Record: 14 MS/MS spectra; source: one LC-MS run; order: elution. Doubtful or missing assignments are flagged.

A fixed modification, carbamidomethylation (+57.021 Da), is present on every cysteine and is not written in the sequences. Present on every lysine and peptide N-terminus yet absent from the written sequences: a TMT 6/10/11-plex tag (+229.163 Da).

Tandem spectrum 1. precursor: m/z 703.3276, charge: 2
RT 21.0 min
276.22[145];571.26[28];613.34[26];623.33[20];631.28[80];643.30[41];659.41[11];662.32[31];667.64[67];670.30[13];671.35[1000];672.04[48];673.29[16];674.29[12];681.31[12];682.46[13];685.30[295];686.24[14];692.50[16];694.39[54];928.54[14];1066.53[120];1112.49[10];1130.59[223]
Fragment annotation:
* 276.22 = y2
* 694.39 = precursor-H2O 2+
* 928.54 = b6
* 1130.59 = b8
Peptide candidates:
1) TYEM[Oxidation]SASDTR (prob. 90%)
Calculated mass: 1404.6394 Da
Protein match: Differentially expressed in FDCP 6 homolog (DEF6, Q9H4E7)

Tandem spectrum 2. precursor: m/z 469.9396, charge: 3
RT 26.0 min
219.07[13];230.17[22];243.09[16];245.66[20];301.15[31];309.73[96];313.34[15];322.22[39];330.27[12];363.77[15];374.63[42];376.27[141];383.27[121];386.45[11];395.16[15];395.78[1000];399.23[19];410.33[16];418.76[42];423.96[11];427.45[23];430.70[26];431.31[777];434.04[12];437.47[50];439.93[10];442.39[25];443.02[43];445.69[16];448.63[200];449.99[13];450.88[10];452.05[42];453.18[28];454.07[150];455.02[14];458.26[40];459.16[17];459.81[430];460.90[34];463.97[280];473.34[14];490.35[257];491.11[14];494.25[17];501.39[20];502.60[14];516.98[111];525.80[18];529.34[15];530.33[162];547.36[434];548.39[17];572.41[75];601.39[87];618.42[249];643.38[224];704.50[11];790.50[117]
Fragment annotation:
* 309.73 = y4 2+
* 322.22 = b5 2+
* 376.27 = y1
* 383.27 = y5 2+
* 395.78 = b6 2+
* 418.76 = y6 2+
* 431.31 = b7 2+
* 454.07 = y7 2+
* 459.81 = b8 2+
* 463.97 = precursor-H2O 3+
* 490.35 = y2
* 501.39 = b3
* 516.98 = b9 2+
* 530.33 = y3-NH3
* 547.36 = y3
* 548.39 = y3 M+1
* 572.41 = b4
* 601.39 = y4-NH3
* 618.42 = y4
* 643.38 = b5
* 790.50 = b6
Peptide candidates:
1) VTAAAM[Oxidation]AGNK (prob. 99%)
Calculated mass: 1406.7957 Da
Protein match: Nucleoprotein TPR (TPR, P12270)

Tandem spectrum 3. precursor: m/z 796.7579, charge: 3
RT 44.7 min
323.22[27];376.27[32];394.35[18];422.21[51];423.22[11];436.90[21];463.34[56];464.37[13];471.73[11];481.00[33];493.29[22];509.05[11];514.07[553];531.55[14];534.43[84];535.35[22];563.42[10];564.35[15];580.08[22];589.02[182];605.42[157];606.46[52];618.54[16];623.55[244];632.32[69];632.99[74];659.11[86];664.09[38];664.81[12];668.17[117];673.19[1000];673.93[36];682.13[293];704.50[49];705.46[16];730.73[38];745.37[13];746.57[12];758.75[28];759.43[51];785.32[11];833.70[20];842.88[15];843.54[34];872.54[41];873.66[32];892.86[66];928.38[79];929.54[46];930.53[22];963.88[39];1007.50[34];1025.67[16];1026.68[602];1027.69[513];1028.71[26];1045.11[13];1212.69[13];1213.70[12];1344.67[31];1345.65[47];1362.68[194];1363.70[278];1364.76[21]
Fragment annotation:
* 376.27 = y1
* 436.90 = y7 2+
* 463.34 = y2
* 464.37 = y2 M+1
* 481.00 = b7 2+
* 514.07 = y9 2+
* 534.43 = y3
* 535.35 = y3 M+1
* 589.02 = b9 2+
* 605.42 = y4
* 606.46 = y4 M+1
* 623.55 = b10-H2O 2+
* 632.32 = b10 2+
* 668.17 = y18 3+
* 682.13 = b11 2+
* 704.50 = y5
* 705.46 = y5 M+1
* 745.37 = b5
* 872.54 = y7
* 1026.68 = y9
* 1344.67 = b11-H2O
* 1345.65 = b11-NH3
* 1362.68 = b11
Peptide candidates:
1) ASYGHSQTDSVPGPAVAASK (prob. 99%)
Calculated mass: 2387.2487 Da
Protein match: Diacylglycerol kinase eta (DGKH, Q86XP1)

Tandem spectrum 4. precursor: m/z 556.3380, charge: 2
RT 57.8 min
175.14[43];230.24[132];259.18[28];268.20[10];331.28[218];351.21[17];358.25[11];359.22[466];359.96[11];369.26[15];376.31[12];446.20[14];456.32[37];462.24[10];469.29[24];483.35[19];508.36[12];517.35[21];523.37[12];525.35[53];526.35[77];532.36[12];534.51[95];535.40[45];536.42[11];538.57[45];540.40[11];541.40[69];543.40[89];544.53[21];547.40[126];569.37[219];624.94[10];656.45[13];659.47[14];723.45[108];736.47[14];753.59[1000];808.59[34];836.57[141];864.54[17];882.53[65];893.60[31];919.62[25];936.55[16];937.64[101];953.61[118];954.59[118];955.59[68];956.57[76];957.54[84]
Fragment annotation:
* 175.14 = y1
* 259.18 = y2-NH3
* 331.28 = a1
* 359.22 = b1
* 456.32 = b2
* 525.35 = y5-H2O
* 526.35 = y5-NH3
* 541.40 = a3
* 543.40 = y5
* 544.53 = y5 M+1
* 547.40 = precursor-H2O 2+
* 569.37 = b3
* 723.45 = b5
* 753.59 = y7
* 808.59 = a6
* 836.57 = b6
* 919.62 = b7-H2O
* 937.64 = b7
Peptide candidates:
1) EPLPGLTR (prob. 99%)
Calculated mass: 1110.6600 Da
Protein match: Leukocyte receptor cluster member 8 (LENG8, Q96PV6)

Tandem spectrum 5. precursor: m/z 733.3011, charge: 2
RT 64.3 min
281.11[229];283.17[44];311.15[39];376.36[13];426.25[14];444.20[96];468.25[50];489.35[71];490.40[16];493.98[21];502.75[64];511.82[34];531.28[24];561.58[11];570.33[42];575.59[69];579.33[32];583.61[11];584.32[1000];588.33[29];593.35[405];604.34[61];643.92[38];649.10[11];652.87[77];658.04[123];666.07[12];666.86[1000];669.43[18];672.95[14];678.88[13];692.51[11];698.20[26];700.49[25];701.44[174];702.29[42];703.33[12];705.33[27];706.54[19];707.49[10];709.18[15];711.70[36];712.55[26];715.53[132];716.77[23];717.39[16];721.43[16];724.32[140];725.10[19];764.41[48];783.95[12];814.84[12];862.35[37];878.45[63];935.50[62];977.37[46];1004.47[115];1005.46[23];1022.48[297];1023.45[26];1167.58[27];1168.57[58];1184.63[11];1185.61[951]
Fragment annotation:
* 281.11 = y2
* 444.20 = y3
* 489.35 = b2
* 490.40 = b2 M+1
* 531.28 = y4
* 570.33 = y5-H2O
* 588.33 = y5
* 604.34 = b3
* 724.32 = precursor-H2O 2+
* 764.41 = b4
* 862.35 = y7
* 878.45 = b5
* 935.50 = b6
* 977.37 = y8
* 1004.47 = b7-H2O
* 1022.48 = b7
* 1023.45 = b7 M+1
* 1167.58 = b8-H2O
* 1168.57 = b8-NH3
* 1185.61 = b8
Peptide candidates:
1) CVDCNGSYFD (prob. 99%)
Calculated mass: 1464.5853 Da
Protein match: Histone-lysine N-methyltransferase SETMAR (SETMAR, Q53H47)

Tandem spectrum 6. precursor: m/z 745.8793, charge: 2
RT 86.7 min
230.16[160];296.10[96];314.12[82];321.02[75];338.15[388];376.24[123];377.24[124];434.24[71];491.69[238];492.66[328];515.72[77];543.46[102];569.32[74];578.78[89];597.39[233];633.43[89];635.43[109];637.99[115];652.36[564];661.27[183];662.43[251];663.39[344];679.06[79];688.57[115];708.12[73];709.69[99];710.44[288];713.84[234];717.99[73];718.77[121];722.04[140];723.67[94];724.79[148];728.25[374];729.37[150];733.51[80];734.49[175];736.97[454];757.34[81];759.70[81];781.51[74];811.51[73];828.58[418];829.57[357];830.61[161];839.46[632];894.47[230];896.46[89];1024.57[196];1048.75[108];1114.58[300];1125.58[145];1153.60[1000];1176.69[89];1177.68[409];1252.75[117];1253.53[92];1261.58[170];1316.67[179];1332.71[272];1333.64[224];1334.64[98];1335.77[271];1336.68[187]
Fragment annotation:
* 338.15 = y2
* 377.24 = b1
* 434.24 = b2
* 569.32 = a3
* 597.39 = b3
* 652.36 = y5
* 710.44 = b4
* 736.97 = precursor-H2O 2+
* 781.51 = y6
* 811.51 = a5
* 839.46 = b5
* 894.47 = y7
* 896.46 = b6
* 1024.57 = b7
* 1114.58 = y9
* 1125.58 = a8
* 1153.60 = b8
* 1316.67 = b9
Peptide candidates:
1) FGYLEGQEYR (prob. 99%)
Calculated mass: 1489.7404 Da
Protein match: Non-lysosomal glucosylceramidase (GBA2, Q9HCG7)

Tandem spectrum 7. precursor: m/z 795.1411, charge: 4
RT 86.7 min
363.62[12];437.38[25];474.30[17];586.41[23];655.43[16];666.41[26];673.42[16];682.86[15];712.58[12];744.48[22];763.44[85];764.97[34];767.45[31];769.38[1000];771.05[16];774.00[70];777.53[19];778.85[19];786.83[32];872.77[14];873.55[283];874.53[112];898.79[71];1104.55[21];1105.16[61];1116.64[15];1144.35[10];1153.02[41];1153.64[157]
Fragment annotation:
* 437.38 = b7 2+
* 586.41 = b4
* 744.48 = b6
* 763.44 = y22-H2O 3+ or y22-NH3 3+
* 769.38 = b14 2+ or y22 3+
* 873.55 = b7
* 874.53 = b7 M+1
* 898.79 = y17 2+
* 1104.55 = y21 2+
* 1153.02 = y22 2+
Peptide candidates:
1) VSAVSAEPPTTLPGTHPGLSETTNPM[Oxidation]GHM[Oxidation] (prob. 90%)
Calculated mass: 3176.5321 Da
Protein match: Transcription factor 12 (TCF12, Q99081)

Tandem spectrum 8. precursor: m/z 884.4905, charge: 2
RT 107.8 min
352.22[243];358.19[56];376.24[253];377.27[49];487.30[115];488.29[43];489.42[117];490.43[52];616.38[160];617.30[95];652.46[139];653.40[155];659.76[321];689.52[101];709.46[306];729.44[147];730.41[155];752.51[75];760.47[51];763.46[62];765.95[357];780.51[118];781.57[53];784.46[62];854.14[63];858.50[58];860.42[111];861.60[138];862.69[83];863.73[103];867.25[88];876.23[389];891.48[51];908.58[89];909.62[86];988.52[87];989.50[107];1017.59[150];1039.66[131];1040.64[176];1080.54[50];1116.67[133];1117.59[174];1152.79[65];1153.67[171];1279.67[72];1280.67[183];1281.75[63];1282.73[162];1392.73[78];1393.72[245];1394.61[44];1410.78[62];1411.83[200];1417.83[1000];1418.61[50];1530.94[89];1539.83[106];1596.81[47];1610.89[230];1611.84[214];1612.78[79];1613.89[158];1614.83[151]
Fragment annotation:
* 358.19 = b1
* 376.24 = y1
* 377.27 = y1 M+1
* 487.30 = b2
* 488.29 = b2 M+1
* 489.42 = y2
* 490.43 = y2 M+1
* 616.38 = b3
* 652.46 = y3
* 729.44 = b4
* 763.46 = y4-NH3
* 780.51 = y4
* 781.57 = y4 M+1
* 860.42 = b5
* 891.48 = y5-NH3
* 908.58 = y5
* 988.52 = b6
* 1039.66 = y6
* 1116.67 = b7
* 1152.79 = y7
* 1279.67 = b8
* 1393.72 = y9-NH3
* 1394.61 = y9-NH3 M+1
* 1410.78 = y9
Peptide candidates:
1) QEELMQQYLK (prob. 99%)
Calculated mass: 1766.9643 Da
Protein match: Corepressor interacting with RBPJ 1 (CIR1, Q86X95)

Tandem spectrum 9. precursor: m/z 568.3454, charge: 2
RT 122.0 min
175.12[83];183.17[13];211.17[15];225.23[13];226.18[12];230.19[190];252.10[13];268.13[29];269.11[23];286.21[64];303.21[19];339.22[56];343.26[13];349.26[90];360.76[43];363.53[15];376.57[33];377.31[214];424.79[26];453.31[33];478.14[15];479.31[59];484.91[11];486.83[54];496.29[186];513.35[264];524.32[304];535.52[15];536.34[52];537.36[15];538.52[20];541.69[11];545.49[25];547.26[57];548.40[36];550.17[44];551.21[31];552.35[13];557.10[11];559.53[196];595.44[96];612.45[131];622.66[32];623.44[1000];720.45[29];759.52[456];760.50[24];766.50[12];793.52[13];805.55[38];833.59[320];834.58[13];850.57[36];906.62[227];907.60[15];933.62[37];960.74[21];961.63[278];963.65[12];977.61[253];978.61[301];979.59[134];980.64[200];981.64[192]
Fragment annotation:
* 175.12 = y1
* 286.21 = y2-NH3
* 303.21 = y2
* 349.26 = a1
* 377.31 = b1
* 496.29 = a2
* 513.35 = y4
* 524.32 = b2
* 559.53 = precursor-H2O 2+
* 595.44 = a3
* 612.45 = y5
* 623.44 = b3
* 720.45 = b4
* 759.52 = y6
* 760.50 = y6 M+1
* 805.55 = a5
* 833.59 = b5
* 834.58 = b5 M+1
* 933.62 = a6
* 961.63 = b6
Peptide candidates:
1) FFVPLQR (prob. 99%)
Calculated mass: 1134.6753 Da
Protein match: Small RNA 2'-O-methyltransferase (HENMT1, Q5T8I9)

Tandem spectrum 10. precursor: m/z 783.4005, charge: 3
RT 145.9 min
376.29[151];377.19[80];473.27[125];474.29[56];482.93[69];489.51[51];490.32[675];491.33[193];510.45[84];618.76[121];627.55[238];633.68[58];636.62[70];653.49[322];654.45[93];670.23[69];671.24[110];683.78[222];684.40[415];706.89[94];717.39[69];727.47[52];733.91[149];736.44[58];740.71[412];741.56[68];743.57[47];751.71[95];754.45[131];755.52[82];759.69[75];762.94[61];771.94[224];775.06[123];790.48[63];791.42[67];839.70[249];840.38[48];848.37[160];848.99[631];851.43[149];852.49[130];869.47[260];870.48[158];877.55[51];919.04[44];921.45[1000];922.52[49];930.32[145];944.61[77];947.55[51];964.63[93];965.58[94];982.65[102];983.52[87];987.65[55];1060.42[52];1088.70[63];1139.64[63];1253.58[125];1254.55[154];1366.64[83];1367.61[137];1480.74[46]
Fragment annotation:
* 376.29 = y1
* 473.27 = y2-NH3 or b2-NH3
* 490.32 = y2 or b2
* 618.76 = b9-H2O 2+ or b9-NH3 2+
* 627.55 = b9 2+
* 653.49 = y3
* 654.45 = y3 M+1
* 683.78 = b10 2+
* 727.47 = y10-H2O 2+
* 740.71 = b11 2+
* 754.45 = y4
* 755.52 = y4 M+1
* 790.48 = b5
* 839.70 = b13-H2O 2+
* 848.37 = b13 2+
* 851.43 = y5-H2O
* 869.47 = y5
* 870.48 = y5 M+1
* 877.55 = b6
* 930.32 = y14 2+ or b14 2+
* 964.63 = y6-H2O
* 965.58 = y6-NH3
* 982.65 = y6
* 1253.58 = b9
* 1366.64 = b10
Peptide candidates:
1) FIGDQSCTDILDTYNK (prob. 99%)
Calculated mass: 2347.1772 Da
Protein match: Bromodomain and WD repeat-containing protein 3 (BRWD3, Q6RI45)

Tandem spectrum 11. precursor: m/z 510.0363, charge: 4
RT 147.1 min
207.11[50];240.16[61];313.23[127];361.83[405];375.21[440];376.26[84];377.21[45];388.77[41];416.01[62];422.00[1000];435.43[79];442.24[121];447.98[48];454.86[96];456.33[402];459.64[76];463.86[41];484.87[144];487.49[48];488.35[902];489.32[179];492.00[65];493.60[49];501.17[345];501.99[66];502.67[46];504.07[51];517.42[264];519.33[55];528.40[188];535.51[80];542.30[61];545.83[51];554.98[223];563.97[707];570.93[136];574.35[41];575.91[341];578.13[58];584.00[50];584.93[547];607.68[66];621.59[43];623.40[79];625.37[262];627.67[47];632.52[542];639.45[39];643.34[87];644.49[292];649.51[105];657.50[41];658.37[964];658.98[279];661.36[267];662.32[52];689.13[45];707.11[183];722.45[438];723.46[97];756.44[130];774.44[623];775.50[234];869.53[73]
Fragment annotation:
* 313.23 = y5 2+
* 361.83 = y6 2+
* 375.21 = y3
* 376.26 = y3 M+1
* 422.00 = y11 3+
* 456.33 = b6 2+
* 484.87 = b7 2+
* 488.35 = y4
* 489.32 = y4 M+1
* 492.00 = y8 2+
* 517.42 = b12 3+
* 528.40 = b8 2+
* 554.98 = y10-H2O 2+ or b13 3+
* 563.97 = y10 2+
* 574.35 = b3
* 575.91 = b9-H2O 2+
* 584.93 = b9 2+
* 625.37 = y5
* 632.52 = y11 2+
* 643.34 = b4-H2O
* 649.51 = b10-H2O 2+
* 658.37 = b10 2+
* 661.36 = b4
* 662.32 = b4 M+1
* 689.13 = y12 2+
* 707.11 = b11 2+
* 722.45 = y6
* 723.46 = y6 M+1
* 756.44 = b5-H2O
* 774.44 = b5
* 869.53 = y7
Peptide candidates:
1) WASSLHGSLFPHLSLR (prob. 99%)
Calculated mass: 2036.1159 Da
Protein match: Aladin (AAAS, Q9NRG9)

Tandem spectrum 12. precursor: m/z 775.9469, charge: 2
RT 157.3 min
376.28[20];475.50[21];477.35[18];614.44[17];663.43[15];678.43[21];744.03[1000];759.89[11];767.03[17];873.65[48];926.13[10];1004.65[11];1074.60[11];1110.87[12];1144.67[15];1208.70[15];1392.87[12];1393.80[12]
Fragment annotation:
* 376.28 = y1
* 477.35 = y2
* 663.43 = y3
* 678.43 = b4
* 873.65 = y5
* 1074.60 = b7
Peptide candidates:
1) LGM[Oxidation]MPLWTK (prob. 80%)
2) LGMM[Oxidation]PLWTK (prob. 5%)
Protein match: Large ribosomal subunit protein uL3m (MRPL3, P09001)

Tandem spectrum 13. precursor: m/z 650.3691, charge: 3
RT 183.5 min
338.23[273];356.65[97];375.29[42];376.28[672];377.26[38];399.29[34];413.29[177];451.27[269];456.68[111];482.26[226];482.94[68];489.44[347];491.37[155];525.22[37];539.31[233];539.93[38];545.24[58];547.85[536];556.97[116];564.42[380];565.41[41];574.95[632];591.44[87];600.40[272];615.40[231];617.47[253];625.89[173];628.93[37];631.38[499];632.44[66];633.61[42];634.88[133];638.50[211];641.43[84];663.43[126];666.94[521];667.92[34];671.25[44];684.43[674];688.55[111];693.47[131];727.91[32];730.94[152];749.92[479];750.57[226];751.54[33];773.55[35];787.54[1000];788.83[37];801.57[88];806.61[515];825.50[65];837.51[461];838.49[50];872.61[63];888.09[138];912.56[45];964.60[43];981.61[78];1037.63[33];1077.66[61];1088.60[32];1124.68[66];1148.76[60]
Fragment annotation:
* 338.23 = y2
* 413.29 = b5 2+
* 451.27 = y3
* 491.37 = b7-H2O 2+
* 547.85 = b8-H2O 2+
* 556.97 = b8 2+
* 564.42 = y4
* 565.41 = y4 M+1
* 591.44 = b9-H2O 2+
* 600.40 = b9 2+
* 615.40 = b3
* 634.88 = b10-H2O 2+
* 663.43 = y5
* 684.43 = b11-H2O 2+ or a4
* 693.47 = b11 2+
* 749.92 = b12 2+
* 750.57 = y6
* 751.54 = y6 M+1
* 806.61 = b13 2+
* 825.50 = b5
* 837.51 = y7
* 838.49 = y7 M+1
* 888.09 = b14 2+
* 912.56 = b6
* 981.61 = b7-H2O
* 1037.63 = y9
* 1124.68 = y10
Peptide candidates:
1) EQQPLSSLSSVLLYR (prob. 99%)
Calculated mass: 1948.0832 Da
Protein match: Serine/threonine-protein kinase 11-interacting protein (STK11IP, Q8N1F8)

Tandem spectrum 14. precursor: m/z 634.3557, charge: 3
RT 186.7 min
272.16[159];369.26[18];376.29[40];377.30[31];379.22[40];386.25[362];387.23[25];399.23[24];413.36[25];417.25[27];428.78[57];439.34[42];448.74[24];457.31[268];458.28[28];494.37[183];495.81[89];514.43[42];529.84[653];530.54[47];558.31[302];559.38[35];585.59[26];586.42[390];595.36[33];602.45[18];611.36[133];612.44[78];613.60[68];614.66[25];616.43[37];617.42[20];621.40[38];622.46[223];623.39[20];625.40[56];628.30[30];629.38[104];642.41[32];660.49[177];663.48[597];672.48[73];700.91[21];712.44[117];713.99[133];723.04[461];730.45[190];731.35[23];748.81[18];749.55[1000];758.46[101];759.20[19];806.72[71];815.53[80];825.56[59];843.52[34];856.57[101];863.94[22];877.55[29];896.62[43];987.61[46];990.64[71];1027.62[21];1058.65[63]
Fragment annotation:
* 272.16 = y2
* 386.25 = y3
* 387.23 = y3 M+1
* 457.31 = y4
* 458.28 = y4 M+1
* 494.37 = b7 2+
* 529.84 = b8 2+
* 558.31 = y5
* 559.38 = y5 M+1
* 586.42 = b9 2+
* 611.36 = y6-H2O
* 621.40 = y12 2+
* 629.38 = y6
* 642.41 = b4-H2O
* 660.49 = b4
* 663.48 = b11-H2O 2+
* 672.48 = b11 2+
* 712.44 = y7-H2O
* 713.99 = b12-H2O 2+
* 723.04 = b12 2+
* 730.45 = y7
* 731.35 = y7 M+1
* 749.55 = b13-H2O 2+
* 758.46 = b13 2+
* 815.53 = b14 2+
* 843.52 = y8
* 856.57 = b6
* 987.61 = b7
* 1027.62 = y10-H2O
* 1058.65 = b8
Peptide candidates:
1) FPSVPVMALTATANPR (prob. 99%)
Calculated mass: 1900.0443 Da
Protein match: RecQ-like DNA helicase BLM (BLM, P54132)

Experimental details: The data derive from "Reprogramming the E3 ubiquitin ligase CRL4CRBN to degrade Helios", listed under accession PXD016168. The sample analysed here came from Homo sapiens. The sample: run type: fraction series; strain: Jurkat; material: cells; health: T-cell acute lymphoblastic leukemia cell line; time: 4 hours; tmt channels: vehicle (DMSO) x3, ALV1 1 µM, ALV2 1 µM; fraction: 8. Protease used: trypsin. The peptide ions were fragmented by CID; the mass spectrometer was Orbitrap Fusion Lumos. Fragment masses are of low resolution, good to about 0.5 m/z.